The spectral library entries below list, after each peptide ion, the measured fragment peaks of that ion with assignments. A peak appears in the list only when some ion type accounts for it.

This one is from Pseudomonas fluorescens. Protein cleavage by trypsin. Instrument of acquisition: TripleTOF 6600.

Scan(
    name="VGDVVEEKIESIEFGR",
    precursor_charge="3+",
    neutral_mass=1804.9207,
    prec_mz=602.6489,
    data=[
    (86.098,16,"Imm-L/I"),
    (272.122,12,"b3"),
    (343.197,6,"a4"),
    (371.191,9,"b4"),
    (470.260,6,"b5"),
    (508.249,9,"y4"),
    (668.840,18,"y11 2+"),
    (708.368,33,"y6"),
    (837.408,30,"y7"),
    (950.489,21,"y8"),
    (1078.593,8,"y9"),
    (1207.636,6,"y10"),
    (1318.661,7,"y11-H2O"),
    (1435.745,39,"y12"),
    (1534.813,7,"y13"),
    (1649.833,17,"y14"),
    (1706.860,67,"y15"),
    (1805.929,100,"prec")
]
)
Estimated probability: 0.99